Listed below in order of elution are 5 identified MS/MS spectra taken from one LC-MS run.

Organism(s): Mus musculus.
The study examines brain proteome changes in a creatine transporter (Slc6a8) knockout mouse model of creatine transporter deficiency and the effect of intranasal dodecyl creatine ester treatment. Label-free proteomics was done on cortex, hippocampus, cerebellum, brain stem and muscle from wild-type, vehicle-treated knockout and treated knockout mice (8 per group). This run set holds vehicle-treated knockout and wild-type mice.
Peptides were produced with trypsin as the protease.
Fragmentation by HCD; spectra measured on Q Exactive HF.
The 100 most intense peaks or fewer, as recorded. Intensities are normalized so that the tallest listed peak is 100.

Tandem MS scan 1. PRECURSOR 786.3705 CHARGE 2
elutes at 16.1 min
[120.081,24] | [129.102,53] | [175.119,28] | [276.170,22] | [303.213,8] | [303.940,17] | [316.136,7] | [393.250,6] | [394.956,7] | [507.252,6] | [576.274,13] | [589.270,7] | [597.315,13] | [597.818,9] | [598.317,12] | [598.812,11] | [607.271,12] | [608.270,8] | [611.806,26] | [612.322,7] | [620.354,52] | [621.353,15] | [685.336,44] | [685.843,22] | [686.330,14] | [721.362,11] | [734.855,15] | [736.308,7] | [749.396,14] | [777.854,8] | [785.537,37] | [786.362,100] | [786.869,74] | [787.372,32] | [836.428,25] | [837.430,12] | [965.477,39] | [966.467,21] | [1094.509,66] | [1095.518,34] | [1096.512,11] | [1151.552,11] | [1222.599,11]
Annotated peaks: 175.119: y1 +R, 303.213: y2 +K, 620.354: y5 +PGY, 749.396: y6 +E, 836.428: y7 +S, 965.477: y8 +E, 1094.509: y9 +E, 1222.599: y10 +K, 611.806: y10^2, 685.336: y11^2 +F, 607.271: b5, 736.308: b6 +E, 589.270: b5-H2O, 777.854: precursor-NH3^2, 276.170: internal FK, 120.081: immonium F, 608.270: b5 13C, 621.353: y5 13C, 685.843: y11^2 13C, 837.430: y7 13C, 1095.518: y9 13C, 1096.512: y9 13C2
Match: SDFKEESEPGYKR
Assignment confidence: confident
Other possibilities: none found
Matched intensity: 51%; Measured neutral mass: 1570.726 Da

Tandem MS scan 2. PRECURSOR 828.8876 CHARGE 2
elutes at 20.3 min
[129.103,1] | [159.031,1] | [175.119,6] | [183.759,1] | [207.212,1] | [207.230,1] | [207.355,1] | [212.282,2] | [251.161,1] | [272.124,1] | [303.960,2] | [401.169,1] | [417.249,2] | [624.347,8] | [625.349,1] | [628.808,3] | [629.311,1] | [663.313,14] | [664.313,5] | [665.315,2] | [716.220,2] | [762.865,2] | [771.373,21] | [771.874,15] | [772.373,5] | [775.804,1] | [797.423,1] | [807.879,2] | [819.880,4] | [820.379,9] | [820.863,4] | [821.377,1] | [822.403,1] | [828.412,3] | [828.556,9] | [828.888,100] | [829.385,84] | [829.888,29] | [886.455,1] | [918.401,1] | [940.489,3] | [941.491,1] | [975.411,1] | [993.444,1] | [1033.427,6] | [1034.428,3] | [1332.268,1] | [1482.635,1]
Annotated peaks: 175.119: y1 +R, 624.347: y5, 628.808: y10^2, 771.373: y13^2 +GVE, 272.124: b3 +DGV, 401.169: b4 +E, 918.401: b8, 1033.427: b9 +D, 762.865: y13-NH3^2, 819.880: precursor-H2O^2, 820.379: precursor-NH3^2, 828.888: precursor^2, 625.349: y5 13C, 629.311: y10^2 13C, 771.874: y13^2 13C, 772.373: y13^2 13C2, 829.385: precursor^2 13C, 829.888: precursor^2 13C2, 1034.428: b9 13C
Match: DGVEMTREDSYKAR
Assignment confidence: fairly confident
Other possibilities: none found
Matched intensity: 82%; Measured neutral mass: 1655.761 Da

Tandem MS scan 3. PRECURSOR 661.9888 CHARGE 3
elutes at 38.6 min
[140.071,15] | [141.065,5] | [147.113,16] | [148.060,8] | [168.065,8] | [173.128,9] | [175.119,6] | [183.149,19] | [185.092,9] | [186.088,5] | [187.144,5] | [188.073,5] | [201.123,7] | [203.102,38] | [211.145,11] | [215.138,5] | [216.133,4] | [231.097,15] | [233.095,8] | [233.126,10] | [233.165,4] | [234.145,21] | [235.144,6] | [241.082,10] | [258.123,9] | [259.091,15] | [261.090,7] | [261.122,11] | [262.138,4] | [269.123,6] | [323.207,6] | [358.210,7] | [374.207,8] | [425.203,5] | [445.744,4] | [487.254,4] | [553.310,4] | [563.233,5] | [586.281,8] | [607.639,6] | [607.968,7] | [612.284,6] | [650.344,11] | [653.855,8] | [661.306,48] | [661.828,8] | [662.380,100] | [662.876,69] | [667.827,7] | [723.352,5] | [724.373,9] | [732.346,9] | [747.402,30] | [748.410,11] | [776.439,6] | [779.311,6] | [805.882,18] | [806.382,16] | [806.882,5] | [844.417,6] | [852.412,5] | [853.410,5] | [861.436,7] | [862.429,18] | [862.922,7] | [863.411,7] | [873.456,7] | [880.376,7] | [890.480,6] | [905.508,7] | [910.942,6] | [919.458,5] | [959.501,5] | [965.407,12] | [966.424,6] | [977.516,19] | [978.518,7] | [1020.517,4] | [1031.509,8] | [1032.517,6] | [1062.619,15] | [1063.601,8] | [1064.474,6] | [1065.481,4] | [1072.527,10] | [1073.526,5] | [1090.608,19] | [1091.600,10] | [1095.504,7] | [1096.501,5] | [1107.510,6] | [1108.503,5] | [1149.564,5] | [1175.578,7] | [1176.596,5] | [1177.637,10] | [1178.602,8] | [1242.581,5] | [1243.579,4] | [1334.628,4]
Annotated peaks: 148.060: y1 +E, 919.458: y8, 1020.517: y9 +T, 1149.564: y10 +E, 1334.628: y12 +GQ, 667.827: y12^2, 732.346: y13^2 +E, 805.882: y14^2 +F, 862.429: y15^2 +L, 910.942: y16^2 +P, 607.639: y16^3, 261.122: b2 +YP, 374.207: b3 +L, 259.091: y2-H2O, 723.352: y13-H2O^2, 853.410: y15-H2O^2, 233.126: a2, 607.968: y16^3 13C, 806.382: y14^2 13C, 806.882: y14^2 13C2
Match: YPLFEGQETGKKETVEE
Assignment confidence: confident
Other possibilities: none found
Matched intensity: 17%; Measured neutral mass: 1982.945 Da

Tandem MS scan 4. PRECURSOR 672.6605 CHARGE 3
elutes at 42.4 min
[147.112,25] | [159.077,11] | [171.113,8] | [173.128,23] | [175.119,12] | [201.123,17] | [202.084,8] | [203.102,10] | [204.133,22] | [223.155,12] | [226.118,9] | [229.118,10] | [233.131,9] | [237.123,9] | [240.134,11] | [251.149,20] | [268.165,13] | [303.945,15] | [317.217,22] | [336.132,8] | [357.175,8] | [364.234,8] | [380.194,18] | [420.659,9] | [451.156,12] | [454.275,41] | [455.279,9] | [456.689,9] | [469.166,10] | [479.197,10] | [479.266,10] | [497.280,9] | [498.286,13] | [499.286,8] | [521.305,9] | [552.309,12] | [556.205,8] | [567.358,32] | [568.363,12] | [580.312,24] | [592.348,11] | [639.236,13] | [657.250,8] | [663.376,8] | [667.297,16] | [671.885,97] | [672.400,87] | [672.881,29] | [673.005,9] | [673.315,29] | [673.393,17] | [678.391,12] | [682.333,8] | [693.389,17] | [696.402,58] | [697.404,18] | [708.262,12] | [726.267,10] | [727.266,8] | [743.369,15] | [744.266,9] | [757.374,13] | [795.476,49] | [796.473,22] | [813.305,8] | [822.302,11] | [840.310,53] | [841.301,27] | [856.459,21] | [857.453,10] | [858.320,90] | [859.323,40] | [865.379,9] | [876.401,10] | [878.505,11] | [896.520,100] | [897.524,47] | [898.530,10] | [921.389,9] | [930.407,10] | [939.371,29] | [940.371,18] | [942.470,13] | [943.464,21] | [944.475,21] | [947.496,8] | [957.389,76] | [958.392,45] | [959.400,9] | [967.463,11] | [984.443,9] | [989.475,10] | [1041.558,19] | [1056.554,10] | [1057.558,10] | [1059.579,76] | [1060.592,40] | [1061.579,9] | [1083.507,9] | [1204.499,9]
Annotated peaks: 147.112: y1 +K, 204.133: y2 +G, 317.217: y3 +I, 454.275: y4 +H, 567.358: y5 +L, 696.402: y6 +E, 795.476: y7 +V, 896.520: y8 +T, 1059.579: y9 +Y, 469.166: b4, 657.250: b6 +ST, 858.320: b8 +SN, 957.389: b9 +V, 479.197: b9^2, 678.391: y6-H2O, 878.505: y8-H2O, 336.132: b3-H2O, 451.156: b4-H2O, 639.236: b6-H2O, 726.267: b7-H2O, 840.310: b8-H2O, 841.301: b8-NH3, 420.659: b8-H2O^2, 939.371: b9-H2O, 171.113: internal IG, 173.128: internal TV-CO, 201.123: internal TV, 223.155: internal LH-CO, 229.118: internal VE, 251.149: internal LH, 364.234: internal LHI, 380.194: internal ELH, 455.279: y4 13C, 568.363: y5 13C, 697.404: y6 13C, 727.266: b7-H2O 13C, 796.473: y7 13C, 859.323: b8 13C, 897.524: y8 13C, 898.530: y8 13C2, 940.371: b9-H2O 13C, 958.392: b9 13C, 959.400: b9 13C2
Match: ESHDSTSNVYTVELHIGK
Assignment confidence: confident
Other possibilities: none found
Matched intensity: 57%; Measured neutral mass: 2014.960 Da

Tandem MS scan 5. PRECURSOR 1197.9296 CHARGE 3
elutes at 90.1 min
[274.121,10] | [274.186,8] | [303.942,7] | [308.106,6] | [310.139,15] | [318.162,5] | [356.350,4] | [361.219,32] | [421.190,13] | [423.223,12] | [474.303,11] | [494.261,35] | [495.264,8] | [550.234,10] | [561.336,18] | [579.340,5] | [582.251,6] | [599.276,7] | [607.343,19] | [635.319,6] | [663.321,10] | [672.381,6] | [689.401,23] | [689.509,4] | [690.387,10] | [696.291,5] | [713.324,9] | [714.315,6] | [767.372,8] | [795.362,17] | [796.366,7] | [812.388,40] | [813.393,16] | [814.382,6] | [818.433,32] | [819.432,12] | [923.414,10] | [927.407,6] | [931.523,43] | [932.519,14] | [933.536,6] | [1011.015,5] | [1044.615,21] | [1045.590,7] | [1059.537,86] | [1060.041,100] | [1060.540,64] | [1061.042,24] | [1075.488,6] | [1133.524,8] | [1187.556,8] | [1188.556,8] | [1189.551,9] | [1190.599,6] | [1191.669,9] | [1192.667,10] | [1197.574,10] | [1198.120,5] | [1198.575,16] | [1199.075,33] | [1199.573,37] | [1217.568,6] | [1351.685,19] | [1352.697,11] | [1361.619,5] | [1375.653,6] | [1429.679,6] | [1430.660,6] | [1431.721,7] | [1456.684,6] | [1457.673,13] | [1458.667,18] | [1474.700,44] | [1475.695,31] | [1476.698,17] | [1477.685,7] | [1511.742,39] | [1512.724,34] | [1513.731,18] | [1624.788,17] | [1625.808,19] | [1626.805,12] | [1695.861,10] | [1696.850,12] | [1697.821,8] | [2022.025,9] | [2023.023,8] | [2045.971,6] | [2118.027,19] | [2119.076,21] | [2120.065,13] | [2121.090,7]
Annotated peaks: 274.186: y2 +VR, 361.219: y3 +S, 474.303: y4 +L, 561.336: y5 +S, 689.401: y6 +Q, 818.433: y7 +E, 931.523: y8 +L, 1044.615: y9 +I, 1191.669: y10 +F, 1351.685: y11 +C[+57.0215], 1511.742: y12 +C[+57.0215], 1624.788: y13 +I, 1695.861: y14 +A, 1011.015: y17^2 +PDL, 1059.537: y18^2 +P, 274.121: b2 +LC[+57.0215], 421.190: b3 +F, 663.321: b5 +LE, 1133.524: b10, 1375.653: b12 +QN, 1474.700: b13 +V, 672.381: y6-NH3, 1456.684: b13-H2O, 1457.673: b13-NH3, 635.319: a5, 308.106: internal C[+57.0215]F, 310.139: internal PPD, 423.223: internal PPDL, 494.261: internal PPDLA, 550.234: internal C[+57.0215]FLE, 599.276: internal PTSNAQ, 607.343: internal PPDLAI, 495.264: internal PPDLA 13C, 819.432: y7 13C, 932.519: y8 13C, 1060.041: y18^2 13C, 1060.540: y18^2 13C2, 1061.042: y18^2 13C3, 1192.667: y10 13C, 1352.697: y11 13C, 1458.667: b13-NH3 13C, 1475.695: b13 13C, 1476.698: b13 13C2, 1696.850: y14 13C
Match: LC[+57.0215]FLEPTSNAQNVPPDLAIC[+57.0215]C[+57.0215]FILEQSLSVR
Assignment confidence: confident
Other possibilities: none found
Matched intensity: 63%; Measured neutral mass: 3590.767 Da